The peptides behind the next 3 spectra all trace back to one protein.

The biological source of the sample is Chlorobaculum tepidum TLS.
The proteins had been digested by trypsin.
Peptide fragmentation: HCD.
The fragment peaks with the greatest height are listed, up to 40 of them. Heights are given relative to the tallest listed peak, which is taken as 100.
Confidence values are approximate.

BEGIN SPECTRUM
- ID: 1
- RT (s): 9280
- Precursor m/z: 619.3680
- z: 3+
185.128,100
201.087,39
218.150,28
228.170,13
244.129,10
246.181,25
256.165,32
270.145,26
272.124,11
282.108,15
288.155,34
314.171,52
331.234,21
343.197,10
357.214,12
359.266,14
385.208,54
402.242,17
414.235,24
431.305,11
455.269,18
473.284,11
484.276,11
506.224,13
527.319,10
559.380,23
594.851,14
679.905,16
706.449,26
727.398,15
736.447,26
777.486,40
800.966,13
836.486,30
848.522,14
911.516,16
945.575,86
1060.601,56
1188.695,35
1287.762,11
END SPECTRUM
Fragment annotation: {"246.181": "y2", "359.266": "y3", "559.380": "y5", "706.449": "y6", "777.486": "y7", "848.522": "y8", "945.575": "y9", "1060.601": "y10", "1188.695": "y11", "594.851": "y11 2+", "1287.762": "y12", "679.905": "y13 2+", "736.447": "y14 2+", "800.966": "y15 2+", "836.486": "y16 2+", "185.128": "b2", "256.165": "b3", "385.208": "b4", "911.516": "b9", "228.170": "a3", "357.214": "a4", "201.087": "int(AE)", "244.129": "int(KD)", "314.171": "int(LAE)", "343.197": "int(VKD)", "414.235": "int(AVKD)"}
Likeliest peptide: ALAEIAVKDPAAFSLIVK (0.99)

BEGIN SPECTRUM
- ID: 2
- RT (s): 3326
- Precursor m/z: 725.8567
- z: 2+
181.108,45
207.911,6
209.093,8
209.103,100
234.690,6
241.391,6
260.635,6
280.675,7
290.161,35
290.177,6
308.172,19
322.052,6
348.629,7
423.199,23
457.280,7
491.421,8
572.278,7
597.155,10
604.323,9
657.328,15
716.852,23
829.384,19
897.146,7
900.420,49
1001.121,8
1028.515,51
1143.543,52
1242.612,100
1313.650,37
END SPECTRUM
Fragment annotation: {"572.278": "y4", "829.384": "y6", "900.420": "y7", "1028.515": "y8", "1143.543": "y9", "1242.612": "y10", "1313.650": "y11", "657.328": "y11 2+", "209.103": "b2", "308.172": "b3", "423.199": "b4", "290.161": "b3-H2O", "604.323": "b6-H2O", "181.108": "a2", "716.852": "prec-H2O 2+"}
Likeliest peptide: HAVDKAEQYAYR (0.99)

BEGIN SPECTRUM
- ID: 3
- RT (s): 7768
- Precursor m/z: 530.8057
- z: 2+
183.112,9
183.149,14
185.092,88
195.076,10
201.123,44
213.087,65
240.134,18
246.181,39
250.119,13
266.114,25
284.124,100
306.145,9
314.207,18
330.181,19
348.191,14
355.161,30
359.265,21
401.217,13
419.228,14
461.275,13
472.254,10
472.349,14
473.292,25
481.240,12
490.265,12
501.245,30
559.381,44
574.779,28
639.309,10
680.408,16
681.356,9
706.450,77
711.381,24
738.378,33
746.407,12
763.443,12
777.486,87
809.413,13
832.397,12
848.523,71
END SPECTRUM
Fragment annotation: {"246.181": "y2", "359.265": "y3", "472.349": "y4", "559.381": "y5", "706.450": "y6", "777.486": "y7", "848.523": "y8", "473.292": "y9 2+", "213.087": "b2", "284.124": "b3", "355.161": "b4", "195.076": "b2-H2O", "266.114": "b3-H2O", "185.092": "a2", "183.112": "int(SL-H2O)", "201.123": "int(SL)", "240.134": "int(PAA)", "306.145": "int(AFS)", "314.207": "int(SLI)", "330.181": "int(FSL-H2O)", "348.191": "int(FSL)", "419.228": "int(AFSL)", "461.275": "int(FSLI)"}
Likeliest peptide: DPAAFSLIVK (0.99)

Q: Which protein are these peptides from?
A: Large ribosomal subunit protein bL20 (rplT, Q8KAM7).

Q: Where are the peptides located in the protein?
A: HAVDKAEQYAYR (37-48), ALAEIAVKDPAAFSLIVK (94-111), DPAAFSLIVK (102-111).

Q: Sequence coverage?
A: Coverage = 30/115 residues = 26%.